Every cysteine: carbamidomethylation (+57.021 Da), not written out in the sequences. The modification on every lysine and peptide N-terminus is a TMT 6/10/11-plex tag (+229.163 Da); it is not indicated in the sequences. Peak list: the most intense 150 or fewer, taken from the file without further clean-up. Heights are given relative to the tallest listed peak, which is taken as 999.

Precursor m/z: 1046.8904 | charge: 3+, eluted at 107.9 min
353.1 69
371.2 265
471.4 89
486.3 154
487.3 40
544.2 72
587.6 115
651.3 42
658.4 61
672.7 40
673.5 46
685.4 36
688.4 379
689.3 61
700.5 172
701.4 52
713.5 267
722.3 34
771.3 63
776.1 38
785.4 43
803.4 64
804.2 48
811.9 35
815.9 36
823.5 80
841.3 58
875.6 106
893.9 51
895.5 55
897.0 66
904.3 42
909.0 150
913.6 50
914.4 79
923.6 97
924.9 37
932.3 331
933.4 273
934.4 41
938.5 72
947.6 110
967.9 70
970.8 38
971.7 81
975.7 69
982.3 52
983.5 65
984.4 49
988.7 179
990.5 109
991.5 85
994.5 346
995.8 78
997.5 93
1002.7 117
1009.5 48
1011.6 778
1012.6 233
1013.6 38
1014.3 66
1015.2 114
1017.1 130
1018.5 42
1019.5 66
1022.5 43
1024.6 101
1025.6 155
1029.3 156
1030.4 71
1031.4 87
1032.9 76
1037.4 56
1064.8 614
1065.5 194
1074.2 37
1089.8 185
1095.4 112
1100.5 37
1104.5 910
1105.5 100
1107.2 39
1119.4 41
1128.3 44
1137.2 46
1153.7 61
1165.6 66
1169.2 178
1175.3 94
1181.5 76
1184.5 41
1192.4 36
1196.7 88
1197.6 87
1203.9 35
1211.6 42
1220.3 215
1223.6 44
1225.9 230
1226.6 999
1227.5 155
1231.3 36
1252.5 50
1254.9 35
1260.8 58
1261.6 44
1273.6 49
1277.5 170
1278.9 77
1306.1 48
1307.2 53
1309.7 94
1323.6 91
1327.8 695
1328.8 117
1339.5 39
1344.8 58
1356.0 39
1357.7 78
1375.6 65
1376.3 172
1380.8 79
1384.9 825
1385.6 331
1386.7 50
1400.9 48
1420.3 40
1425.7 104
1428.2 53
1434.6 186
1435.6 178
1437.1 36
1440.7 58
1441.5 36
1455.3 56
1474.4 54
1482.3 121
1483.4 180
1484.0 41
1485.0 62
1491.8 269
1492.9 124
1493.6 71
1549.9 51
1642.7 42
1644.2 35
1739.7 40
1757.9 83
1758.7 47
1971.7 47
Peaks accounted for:
y3	371.2
y4	486.3
y6	688.4
y7	803.4
y8	932.3
y11	1323.6
y14++	971.7
y16++	1064.8
y19++	1220.3
b2	700.5
b5	1011.6
b8	1344.8
b10++	909.0
b11++	982.3
b13++	1104.5
b15++	1226.6
b18++	1384.9
b18+++	923.6
b19++	1434.6
y7-H2O	785.4
y8-H2O	914.4
y9-H2O	1029.3
b5-NH3	994.5
b13-H2O++	1095.4
b19-NH3++ or b19-H2O++	1425.7
y4 isotope	487.3
y6 isotope	689.3
b2 isotope	701.4
b5 isotope	1012.6
Potential peptides:
- KLPVDSVFNKFEDEDSDDVPR (0.99)
Modifications: only the fixed ones | Molecular formula: C131[13C]12H223N30[15N]3O45 | Calculated mass: 3137.6489 Da | Precursor mass error: +0.1 ppm | Explained intensity: 43% | Bonds covered: 12 of 20 | Protein match: RNA-binding protein 25 (RBM25, P49756) | Organism: Homo sapiens | Precursor neutral mass: 3137.649 Da

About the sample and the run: Organism of origin: Homo sapiens. Experimental condition: fraction: 17. Proteins were proteolysed with trypsin. Which instrument and fragmentation? Orbitrap Fusion Lumos and CID. Low-resolution MS/MS; allow 0.5 m/z on fragment masses.